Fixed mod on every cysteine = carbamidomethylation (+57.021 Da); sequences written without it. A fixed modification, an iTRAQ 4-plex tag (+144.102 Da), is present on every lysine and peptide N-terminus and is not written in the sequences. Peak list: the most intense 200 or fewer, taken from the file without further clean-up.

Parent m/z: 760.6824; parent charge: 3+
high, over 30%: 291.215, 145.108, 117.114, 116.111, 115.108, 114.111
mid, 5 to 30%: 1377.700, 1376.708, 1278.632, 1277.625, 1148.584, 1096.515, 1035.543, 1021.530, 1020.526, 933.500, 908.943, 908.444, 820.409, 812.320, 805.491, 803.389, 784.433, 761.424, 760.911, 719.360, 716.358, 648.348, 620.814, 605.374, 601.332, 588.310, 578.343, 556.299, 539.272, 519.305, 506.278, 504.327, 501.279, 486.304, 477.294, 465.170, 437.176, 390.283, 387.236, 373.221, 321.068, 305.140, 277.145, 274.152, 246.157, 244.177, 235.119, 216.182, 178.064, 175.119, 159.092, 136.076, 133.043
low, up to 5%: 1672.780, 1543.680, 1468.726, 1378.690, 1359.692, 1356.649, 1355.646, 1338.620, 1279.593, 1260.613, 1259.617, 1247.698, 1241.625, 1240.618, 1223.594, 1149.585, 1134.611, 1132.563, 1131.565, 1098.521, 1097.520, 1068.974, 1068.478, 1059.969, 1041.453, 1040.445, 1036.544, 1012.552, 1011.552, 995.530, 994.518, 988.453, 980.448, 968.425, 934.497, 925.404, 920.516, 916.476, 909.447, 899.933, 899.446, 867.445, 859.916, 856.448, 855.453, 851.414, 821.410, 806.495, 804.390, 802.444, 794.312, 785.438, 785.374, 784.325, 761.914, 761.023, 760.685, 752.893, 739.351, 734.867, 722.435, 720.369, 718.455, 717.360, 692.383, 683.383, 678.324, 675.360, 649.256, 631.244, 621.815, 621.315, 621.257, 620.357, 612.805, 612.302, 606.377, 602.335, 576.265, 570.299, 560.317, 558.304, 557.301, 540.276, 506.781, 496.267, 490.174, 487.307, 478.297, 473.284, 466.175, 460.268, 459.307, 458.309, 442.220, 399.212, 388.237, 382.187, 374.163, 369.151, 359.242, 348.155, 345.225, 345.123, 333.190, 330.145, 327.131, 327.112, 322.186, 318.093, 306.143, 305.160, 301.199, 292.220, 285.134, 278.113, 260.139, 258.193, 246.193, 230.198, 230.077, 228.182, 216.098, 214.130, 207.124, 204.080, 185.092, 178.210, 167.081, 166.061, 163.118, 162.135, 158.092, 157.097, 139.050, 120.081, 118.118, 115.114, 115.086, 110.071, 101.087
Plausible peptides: {"CCPSYLDNDRYNTWK": 0.99}
Molecular formula: C93[13C]6H146N26[15N]2O30S2; Calculated mass: 2279.0343 Da; Cleavages seen: 13 of 14; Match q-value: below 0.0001; Protein match: Sperm microtubule inner protein 6 (SPMIP6, Q2MH31); Species: Mus musculus; Measured neutral mass: 2279.025 Da; Order not shown by the fragments: N8-D9
Peak identities: 114.111 -> reporter, 115.108 -> reporter, 115.114 -> reporter, 116.111 -> reporter, 117.114 -> reporter, 118.118 -> reporter isotope, 133.043 -> immonium C(cam), 136.076 -> immonium Y, 145.108 -> intact tag, 159.092 -> immonium W, 277.145 -> a1, 291.215 -> y1, 292.220 -> y1 isotope, 305.140 -> b1, 306.143 -> b1 isotope, 327.112 -> int CPS-H2O, 330.145 -> int PSY-H2O, 345.123 -> int CPS, 348.155 -> int PSY, 437.176 -> a2, 460.268 -> y2-NH3, 465.170 -> b2, 466.175 -> b2 isotope, 477.294 -> y2, 478.297 -> y2 isotope, 506.278 -> y6++, 506.781 -> y6++ isotope, 576.265 -> int PSYLD, 578.343 -> y3, 612.302 -> y8-NH3++, 612.805 -> y8-NH3++ isotope, 620.814 -> y8++, 621.257 -> a4, 621.315 -> y8++ isotope, 621.815 -> y8++ 2nd isotope, 631.244 -> b4-H2O, 649.256 -> b4, 675.360 -> y4-NH3, 678.324 -> y9++, 692.383 -> y4, 734.867 -> y10++, 760.685 -> parent+++, 761.023 -> parent+++ isotope, 784.325 -> a5, 794.312 -> b5-H2O, 812.320 -> b5, 855.453 -> y5, 859.916 -> y12++, 899.446 -> y13-H2O++, 899.933 -> y13-NH3++, 908.444 -> y13++, 908.943 -> y13++ isotope, 909.447 -> y13++ 2nd isotope, 925.404 -> b6, 988.453 -> y14++, 994.518 -> y6-NH3, 995.530 -> y6-NH3 isotope, 1011.552 -> y6, 1012.552 -> y6 isotope, 1223.594 -> y8-NH3, 1240.618 -> y8, 1241.625 -> y8 isotope, 1338.620 -> y9-NH3, 1355.646 -> y9, 1356.649 -> y9 isotope, 1468.726 -> y10

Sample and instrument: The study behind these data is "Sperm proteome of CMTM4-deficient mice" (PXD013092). The sample originates from Mus musculus. Peptides were produced with trypsin as the protease. Analysis was carried out on Q Exactive.